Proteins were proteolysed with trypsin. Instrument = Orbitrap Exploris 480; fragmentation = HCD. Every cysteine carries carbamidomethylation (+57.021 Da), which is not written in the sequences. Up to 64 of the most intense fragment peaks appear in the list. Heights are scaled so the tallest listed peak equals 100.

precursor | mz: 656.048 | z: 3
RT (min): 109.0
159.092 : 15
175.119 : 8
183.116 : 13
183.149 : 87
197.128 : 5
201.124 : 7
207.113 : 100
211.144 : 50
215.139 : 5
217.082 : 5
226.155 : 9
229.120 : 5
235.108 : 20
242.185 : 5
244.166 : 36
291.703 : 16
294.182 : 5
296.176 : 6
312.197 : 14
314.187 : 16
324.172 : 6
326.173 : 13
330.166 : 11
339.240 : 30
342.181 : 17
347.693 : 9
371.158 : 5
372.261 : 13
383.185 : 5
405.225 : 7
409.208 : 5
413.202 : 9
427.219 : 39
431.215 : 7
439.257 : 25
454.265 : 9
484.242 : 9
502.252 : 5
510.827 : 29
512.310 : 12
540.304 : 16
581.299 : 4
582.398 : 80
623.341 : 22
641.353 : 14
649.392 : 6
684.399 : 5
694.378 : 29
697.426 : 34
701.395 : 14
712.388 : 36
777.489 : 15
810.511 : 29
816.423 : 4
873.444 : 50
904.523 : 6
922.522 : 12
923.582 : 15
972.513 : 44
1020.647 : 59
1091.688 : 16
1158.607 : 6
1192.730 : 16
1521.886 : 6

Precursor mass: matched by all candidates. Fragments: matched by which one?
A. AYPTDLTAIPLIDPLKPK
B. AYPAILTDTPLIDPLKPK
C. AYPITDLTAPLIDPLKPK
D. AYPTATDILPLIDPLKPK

Answer: C

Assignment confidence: 99%
Peaks accounted for: 244.17 y2 | 372.26 y3 | 582.40 y5 | 291.70 y5++ | 697.43 y6 | 810.51 y7 | 1020.65 y9 | 510.83 y9++ | 1091.69 y10 | 1192.73 y11 | 1521.89 y14 | 235.11 b2 | 226.16 y2-H2O | 207.11 a2 | 326.17 IDP internal | 330.17 ITD internal | 339.24 PLK internal | 427.22 PITD internal | 431.22 TDLT internal | 439.26 PLID internal | 454.27 DPLK internal | 540.30 PITDL internal | 641.35 PITDLT internal | 649.39 PLIDPL internal